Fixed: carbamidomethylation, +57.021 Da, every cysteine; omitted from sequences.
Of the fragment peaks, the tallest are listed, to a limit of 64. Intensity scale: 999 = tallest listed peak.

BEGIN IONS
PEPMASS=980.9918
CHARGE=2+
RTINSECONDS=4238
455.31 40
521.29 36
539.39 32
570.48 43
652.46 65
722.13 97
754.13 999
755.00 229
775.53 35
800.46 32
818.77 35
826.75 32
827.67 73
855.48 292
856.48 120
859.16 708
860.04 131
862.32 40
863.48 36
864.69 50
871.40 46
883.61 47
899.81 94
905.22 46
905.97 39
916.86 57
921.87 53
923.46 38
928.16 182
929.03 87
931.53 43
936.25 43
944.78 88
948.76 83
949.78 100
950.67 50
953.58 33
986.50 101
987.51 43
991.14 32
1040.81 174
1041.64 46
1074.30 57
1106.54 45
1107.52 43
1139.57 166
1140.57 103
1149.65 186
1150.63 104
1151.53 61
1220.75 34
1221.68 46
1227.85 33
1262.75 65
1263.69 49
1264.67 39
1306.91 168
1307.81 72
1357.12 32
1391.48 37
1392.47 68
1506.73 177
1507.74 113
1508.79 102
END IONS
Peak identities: 855.48 -> y9, 986.50 -> y10, 1149.65 -> y11, 1262.75 -> y12, 1506.73 -> y14, 754.13 -> y14^2+, 859.16 -> y16^2+, 923.46 -> y17^2+, 455.31 -> b4, 1106.54 -> b9, 856.48 -> y9 13C, 987.51 -> y10 13C, 1150.63 -> y11 13C, 1263.69 -> y12 13C, 1507.74 -> y14 13C
Peptide call: DEPLPM[Oxidation]LYMPDALGGVVK (0.90)
Mods: oxidation on M6
Molecular formula: C88H141N19O27S2
Precursor mass error: +0.2 ppm
Matched intensity: 48%
Backbone bonds with an ion: 7 of 17
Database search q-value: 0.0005
Protein's organism: Trypanosoma cruzi
Neutral mass: 1959.969 Da

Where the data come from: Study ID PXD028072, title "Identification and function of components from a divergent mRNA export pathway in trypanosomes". Organism(s): Trypanosoma cruzi Dm28c. The sample: strain: Dm28c; genotype: wild type. The proteins were cleaved with trypsin. MS instrument: LTQ Orbitrap XL ETD. Fragments were measured at unit resolution, so match them within 0.5 m/z.